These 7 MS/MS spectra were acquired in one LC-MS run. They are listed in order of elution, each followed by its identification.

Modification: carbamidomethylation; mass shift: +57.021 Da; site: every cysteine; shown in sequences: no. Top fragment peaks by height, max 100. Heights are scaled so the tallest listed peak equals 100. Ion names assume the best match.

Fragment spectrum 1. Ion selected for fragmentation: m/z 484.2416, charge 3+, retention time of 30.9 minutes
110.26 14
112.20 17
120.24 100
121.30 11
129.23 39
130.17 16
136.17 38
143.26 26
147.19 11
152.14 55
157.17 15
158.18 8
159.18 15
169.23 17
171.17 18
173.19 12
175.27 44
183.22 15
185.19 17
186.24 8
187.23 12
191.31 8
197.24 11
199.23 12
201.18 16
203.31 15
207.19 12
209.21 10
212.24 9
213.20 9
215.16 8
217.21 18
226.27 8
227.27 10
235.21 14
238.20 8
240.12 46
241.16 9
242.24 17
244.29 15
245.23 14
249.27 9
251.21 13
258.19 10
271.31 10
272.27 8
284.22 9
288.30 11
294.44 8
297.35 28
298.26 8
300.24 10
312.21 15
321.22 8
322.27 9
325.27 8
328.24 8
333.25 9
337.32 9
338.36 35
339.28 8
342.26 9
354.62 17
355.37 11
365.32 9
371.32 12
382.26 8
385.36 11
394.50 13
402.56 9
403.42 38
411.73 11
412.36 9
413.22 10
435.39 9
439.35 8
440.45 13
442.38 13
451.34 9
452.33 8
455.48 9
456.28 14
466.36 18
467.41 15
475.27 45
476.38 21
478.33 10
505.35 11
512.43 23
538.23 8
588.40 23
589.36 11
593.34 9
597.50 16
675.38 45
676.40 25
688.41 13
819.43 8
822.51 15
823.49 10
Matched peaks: 175.27 (y1+); 478.33 (y3+); 593.34 (y4+); 403.42 (y6++); 512.43 (y8++); 597.50 (y10++); 258.19 (b2+); 240.12 (b2-H2O+ or y3++); 120.24 (Imm-F)
Matches: {"EQGIAFPN[Deamidated]DFRR": "almost certain"}
PTMs: deamidation on N8
Chemical formula: C64H95N19O20
Calculated monoisotopic mass: 1449.7001 Da
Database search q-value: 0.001
Species: Escherichia coli
Observed mass: 1449.703 Da

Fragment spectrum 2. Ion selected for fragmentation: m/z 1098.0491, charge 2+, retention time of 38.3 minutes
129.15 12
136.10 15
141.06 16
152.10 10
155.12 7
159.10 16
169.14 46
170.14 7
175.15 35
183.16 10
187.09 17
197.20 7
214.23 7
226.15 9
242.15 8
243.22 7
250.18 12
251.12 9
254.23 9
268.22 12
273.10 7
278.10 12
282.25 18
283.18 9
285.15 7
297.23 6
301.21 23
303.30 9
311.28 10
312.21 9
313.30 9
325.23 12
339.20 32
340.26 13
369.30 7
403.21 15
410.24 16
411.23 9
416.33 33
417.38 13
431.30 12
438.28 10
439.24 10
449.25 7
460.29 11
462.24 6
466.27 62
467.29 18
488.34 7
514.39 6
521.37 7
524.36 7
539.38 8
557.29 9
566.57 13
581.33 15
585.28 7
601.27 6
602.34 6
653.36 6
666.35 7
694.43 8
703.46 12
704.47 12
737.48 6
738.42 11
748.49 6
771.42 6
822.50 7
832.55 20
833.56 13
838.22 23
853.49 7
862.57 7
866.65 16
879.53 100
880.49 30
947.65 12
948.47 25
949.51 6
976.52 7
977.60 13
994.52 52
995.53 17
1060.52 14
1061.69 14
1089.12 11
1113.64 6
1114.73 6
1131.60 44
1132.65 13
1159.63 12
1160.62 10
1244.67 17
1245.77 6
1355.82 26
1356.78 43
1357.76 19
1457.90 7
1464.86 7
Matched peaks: 175.15 (y1+); 303.30 (y2+); 466.27 (y3+); 581.33 (y4+); 694.43 (y5+); 822.50 (y6+); 879.53 (y7+); 994.52 (y8+); 1131.60 (y9+); 566.57 (y9++); 1244.67 (y10+); 704.47 (y11++); 1464.86 (y12+); 838.22 (y14++); 866.65 (y15++); 187.09 (b2+); 301.21 (b3+); 521.37 (b5+); 285.15 (y2-H2O+); 449.25 (y3-NH3+); 862.57 (y7-NH3+); 976.52 (y8-H2O+); 977.60 (y8-NH3+); 1113.64 (y9-H2O+); 169.14 (b2-H2O+); 601.27 (b6-NH3+); 771.42 (b8-NH3+); 159.10 (a2+); 273.10 (a3+); 703.46 (a7+); 1089.12 (prec-H2O++); 136.10 (Imm-Y); 467.29 (y3+ M+1); 880.49 (y7+ M+1); 995.53 (y8+ M+1); 1132.65 (y9+ M+1); 1245.77 (y10+ M+1)
Matches: {"SVNYGPLGYIHN[Deamidated]GKIDYQR": "almost certain"}
PTMs: deamidation on N12
Chemical formula: C99H147N27O30
Calculated monoisotopic mass: 2194.0807 Da
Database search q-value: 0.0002
Species: Escherichia coli
Observed mass: 2194.084 Da

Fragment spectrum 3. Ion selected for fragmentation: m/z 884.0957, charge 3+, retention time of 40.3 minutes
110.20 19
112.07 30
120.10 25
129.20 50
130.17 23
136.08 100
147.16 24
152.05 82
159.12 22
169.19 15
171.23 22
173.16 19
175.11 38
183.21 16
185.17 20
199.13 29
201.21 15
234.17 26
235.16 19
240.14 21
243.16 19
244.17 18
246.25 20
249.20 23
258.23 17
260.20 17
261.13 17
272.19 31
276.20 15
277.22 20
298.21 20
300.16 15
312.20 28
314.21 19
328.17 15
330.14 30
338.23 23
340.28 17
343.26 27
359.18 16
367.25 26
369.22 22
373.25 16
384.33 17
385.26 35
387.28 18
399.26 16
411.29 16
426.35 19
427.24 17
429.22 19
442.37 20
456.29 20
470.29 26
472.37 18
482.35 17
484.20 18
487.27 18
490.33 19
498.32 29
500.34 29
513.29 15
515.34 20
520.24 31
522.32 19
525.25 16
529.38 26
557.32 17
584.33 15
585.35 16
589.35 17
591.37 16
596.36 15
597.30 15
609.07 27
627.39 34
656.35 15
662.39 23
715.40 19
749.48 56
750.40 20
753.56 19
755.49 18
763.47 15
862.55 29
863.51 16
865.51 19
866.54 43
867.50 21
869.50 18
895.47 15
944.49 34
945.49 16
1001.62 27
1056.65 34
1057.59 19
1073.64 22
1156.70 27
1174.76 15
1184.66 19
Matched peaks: 175.11 (y1+); 246.25 (y2+); 662.39 (y6+); 749.48 (y7+); 862.55 (y8+); 1056.65 (y10+); 1184.66 (y11+); 627.39 (y17+++); 343.26 (b3+); 472.37 (b4+); 715.40 (b6+); 944.49 (b9+); 1156.70 (b11+); 490.33 (y4-H2O+); 110.20 (Imm-H); 120.10 (Imm-F); 136.08 (Imm-Y); 750.40 (y7+ M+1); 863.51 (y8+ M+1); 945.49 (b9+ M+1)
Matches: {"ARN[Deamidated]EQDGGDLVYFQGHISPGVYAR": "highly likely"}
PTMs: deamidation on N3
Chemical formula: C116H172N34O38
Calculated monoisotopic mass: 2649.2572 Da
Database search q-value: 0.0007
Species: Escherichia coli
Observed mass: 2649.265 Da

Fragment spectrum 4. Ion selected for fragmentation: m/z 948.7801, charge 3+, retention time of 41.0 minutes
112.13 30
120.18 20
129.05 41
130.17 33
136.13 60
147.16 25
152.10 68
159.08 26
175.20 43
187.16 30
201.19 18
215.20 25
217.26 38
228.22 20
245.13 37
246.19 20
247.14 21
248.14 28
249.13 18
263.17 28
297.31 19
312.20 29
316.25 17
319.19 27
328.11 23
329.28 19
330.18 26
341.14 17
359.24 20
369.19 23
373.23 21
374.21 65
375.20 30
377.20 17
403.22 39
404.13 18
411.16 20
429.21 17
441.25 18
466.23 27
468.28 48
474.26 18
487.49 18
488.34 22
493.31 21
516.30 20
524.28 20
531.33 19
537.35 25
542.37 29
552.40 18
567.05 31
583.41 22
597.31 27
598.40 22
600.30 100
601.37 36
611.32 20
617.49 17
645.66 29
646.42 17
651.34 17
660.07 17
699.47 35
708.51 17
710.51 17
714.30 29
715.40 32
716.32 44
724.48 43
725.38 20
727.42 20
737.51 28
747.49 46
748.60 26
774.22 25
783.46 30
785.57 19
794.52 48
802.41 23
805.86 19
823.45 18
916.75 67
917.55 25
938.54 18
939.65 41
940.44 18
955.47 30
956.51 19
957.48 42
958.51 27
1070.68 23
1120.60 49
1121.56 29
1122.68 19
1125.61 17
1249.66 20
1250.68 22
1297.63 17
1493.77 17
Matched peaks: 147.16 (y1+); 248.14 (y2+); 411.16 (y3+); 468.28 (y4+); 597.31 (y5+); 783.46 (y6+); 955.47 (y8+); 1297.63 (y11+); 1249.66 (y21++); 215.20 (b2+); 474.26 (b4+); 611.32 (b5+); 938.54 (b8+); 567.05 (b10++); 660.07 (b11++); 724.48 (b12++); 774.22 (b13++); 823.45 (b14++); 129.05 (y1-H2O+); 328.11 (b3-H2O+); 187.16 (a2+); 136.13 (Imm-Y); 159.08 (Imm-W); 956.51 (y8+ M+1)
Matches: {"LTMQHAQQHGWEVVQDTAWEGYTK picked at isotope +1": "almost certain"}
PTMs: none
Chemical formula: C126H183N35O39S
Calculated monoisotopic mass: 2842.3133 Da
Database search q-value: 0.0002
Species: Escherichia coli
Observed mass: 2843.318 Da (M+1 peak)

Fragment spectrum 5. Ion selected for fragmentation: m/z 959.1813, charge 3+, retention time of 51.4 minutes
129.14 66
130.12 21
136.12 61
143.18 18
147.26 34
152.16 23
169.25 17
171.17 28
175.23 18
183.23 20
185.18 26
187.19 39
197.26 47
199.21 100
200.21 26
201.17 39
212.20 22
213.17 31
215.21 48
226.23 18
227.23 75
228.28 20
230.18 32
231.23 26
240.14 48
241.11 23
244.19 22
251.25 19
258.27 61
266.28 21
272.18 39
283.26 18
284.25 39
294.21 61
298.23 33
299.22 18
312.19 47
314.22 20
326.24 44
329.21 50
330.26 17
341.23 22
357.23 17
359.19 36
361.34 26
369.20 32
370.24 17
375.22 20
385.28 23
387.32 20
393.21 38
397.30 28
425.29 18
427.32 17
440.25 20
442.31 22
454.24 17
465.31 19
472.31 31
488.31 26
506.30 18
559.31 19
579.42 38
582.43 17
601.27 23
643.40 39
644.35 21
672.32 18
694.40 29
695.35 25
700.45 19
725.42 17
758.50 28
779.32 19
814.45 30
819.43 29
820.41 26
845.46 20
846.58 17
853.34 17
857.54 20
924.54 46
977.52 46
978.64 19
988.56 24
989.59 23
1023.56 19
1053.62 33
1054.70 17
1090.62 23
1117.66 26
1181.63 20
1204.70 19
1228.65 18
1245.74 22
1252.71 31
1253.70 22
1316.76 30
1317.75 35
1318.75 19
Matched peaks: 147.26 (y1+); 284.25 (y2+); 397.30 (y3+); 700.45 (y6+); 814.45 (y7+); 977.52 (y8+); 1090.62 (y9+); 1317.75 (y11+); 227.23 (b2+); 298.23 (b3+); 427.32 (b4+); 819.43 (b8+); 129.14 (y1-H2O+); 199.21 (a2+); 136.12 (Imm-Y); 978.64 (y8+ M+1); 1318.75 (y11+ M+1)
Matches: {"LLAEAGYTADKPLTINLLYNTSDLHK picked at isotope +1": "highly likely"}
PTMs: none
Chemical formula: C130H208N32O41
Calculated monoisotopic mass: 2873.5175 Da
Species: Escherichia coli
Observed mass: 2874.522 Da (M+1 peak)

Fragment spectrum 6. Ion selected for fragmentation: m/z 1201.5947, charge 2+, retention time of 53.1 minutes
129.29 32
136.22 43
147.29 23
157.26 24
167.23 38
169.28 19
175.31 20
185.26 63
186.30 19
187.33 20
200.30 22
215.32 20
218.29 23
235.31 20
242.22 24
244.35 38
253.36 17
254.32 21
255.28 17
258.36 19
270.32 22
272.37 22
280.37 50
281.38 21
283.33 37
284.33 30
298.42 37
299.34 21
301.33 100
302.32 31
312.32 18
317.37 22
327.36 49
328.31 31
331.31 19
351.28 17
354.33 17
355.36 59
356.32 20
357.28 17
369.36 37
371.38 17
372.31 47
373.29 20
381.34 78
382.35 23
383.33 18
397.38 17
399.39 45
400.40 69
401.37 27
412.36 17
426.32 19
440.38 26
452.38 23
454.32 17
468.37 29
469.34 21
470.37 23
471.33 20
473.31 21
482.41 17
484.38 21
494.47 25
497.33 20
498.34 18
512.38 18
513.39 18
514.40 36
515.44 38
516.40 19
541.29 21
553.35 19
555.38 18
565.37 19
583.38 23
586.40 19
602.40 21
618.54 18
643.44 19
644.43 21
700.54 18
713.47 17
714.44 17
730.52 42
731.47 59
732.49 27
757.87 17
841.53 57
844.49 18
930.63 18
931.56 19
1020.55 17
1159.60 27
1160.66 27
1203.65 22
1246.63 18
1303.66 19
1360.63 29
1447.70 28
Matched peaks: 147.29 (y1+); 244.35 (y2+); 301.33 (y3+); 400.40 (y4+); 515.44 (y5+); 644.43 (y6+); 731.47 (y7+); 844.49 (y8+); 931.56 (y9+); 1159.60 (y12+); 185.26 (b2+); 369.36 (b4+); 482.41 (b5+); 583.38 (b6+); 129.29 (y1-H2O+); 283.33 (y3-H2O+); 497.33 (y5-H2O+); 713.47 (y7-H2O+); 167.23 (b2-H2O+); 351.28 (b4-H2O+); 565.37 (b6-H2O+); 157.26 (a2+); 254.32 (a3+); 555.38 (a6+); 732.49 (y7+ M+1)
Matches: {"LAPSLTLGCGSWGGNSISEN[Deamidated]VGPK": "highly likely"}
PTMs: deamidation on N20
Chemical formula: C103H164N28O36S
Calculated monoisotopic mass: 2401.1584 Da
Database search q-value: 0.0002
Species: Escherichia coli
Observed mass: 2401.175 Da

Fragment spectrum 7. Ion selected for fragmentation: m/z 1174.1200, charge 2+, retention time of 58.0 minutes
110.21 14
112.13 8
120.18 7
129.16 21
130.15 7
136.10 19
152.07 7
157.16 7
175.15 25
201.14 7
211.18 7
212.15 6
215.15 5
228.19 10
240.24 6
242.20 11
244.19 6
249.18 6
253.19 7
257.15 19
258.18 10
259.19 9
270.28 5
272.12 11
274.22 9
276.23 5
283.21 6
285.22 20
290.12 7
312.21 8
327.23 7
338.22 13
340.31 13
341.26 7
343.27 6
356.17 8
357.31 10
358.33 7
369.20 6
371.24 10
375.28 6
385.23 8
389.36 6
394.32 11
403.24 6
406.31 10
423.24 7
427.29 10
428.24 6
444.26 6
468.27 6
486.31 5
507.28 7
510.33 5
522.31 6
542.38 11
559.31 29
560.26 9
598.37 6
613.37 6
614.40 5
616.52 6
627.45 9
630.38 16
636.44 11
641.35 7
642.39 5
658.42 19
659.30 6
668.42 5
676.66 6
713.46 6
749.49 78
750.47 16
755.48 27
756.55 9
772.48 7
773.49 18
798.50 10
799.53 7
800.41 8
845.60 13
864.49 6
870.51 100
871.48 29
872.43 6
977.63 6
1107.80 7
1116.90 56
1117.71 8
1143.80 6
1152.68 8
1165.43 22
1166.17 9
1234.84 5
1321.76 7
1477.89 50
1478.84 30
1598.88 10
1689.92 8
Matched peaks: 276.23 (y2+); 423.24 (y3+); 522.31 (y4+); 749.49 (y6+); 864.49 (y7+); 977.63 (y8+); 1234.84 (y11+); 1321.76 (y12+); 1477.89 (y14+); 1689.92 (y16+); 845.60 (y16++); 1116.90 (y21++); 290.12 (b3+); 403.24 (b4+); 559.31 (b5+); 658.42 (b6+); 755.48 (b7+); 870.51 (b8+); 636.44 (b13++); 1598.88 (b16+); 157.16 (y1-H2O+); 406.31 (y3-NH3+); 272.12 (b3-H2O+); 385.23 (b4-H2O+); 542.38 (b5-NH3+); 641.35 (b6-NH3+); 1152.68 (b12-H2O+); 375.28 (a4+); 630.38 (a6+); 175.15 (y1+ or a2+); 1165.43 (prec-H2O++); 120.18 (Imm-F); 560.26 (b5+ M+1); 659.30 (b6+ M+1); 750.47 (y6+ M+1); 756.55 (b7+ M+1); 871.48 (b8+ M+1); 1478.84 (y14+ M+1)
Matches: {"DSSLRVPN[Deamidated]GVSGTVIDVQVFTR": "almost certain"}
PTMs: deamidation on N8
Chemical formula: C101H167N29O35
Calculated monoisotopic mass: 2346.2179 Da
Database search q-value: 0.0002
Species: Escherichia coli
Observed mass: 2346.225 Da

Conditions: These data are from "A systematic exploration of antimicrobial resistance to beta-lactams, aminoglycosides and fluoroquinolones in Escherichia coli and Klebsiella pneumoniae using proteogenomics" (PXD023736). Material from Escherichia coli was analysed. The sample: material: cell pellet; medium: Mueller-Hinton II broth; time: overnight culture. Peptides were produced with trypsin as the protease. How were the spectra acquired? On Orbitrap Fusion Lumos, using HCD. Fragment masses are of low resolution, good to about 0.5 m/z.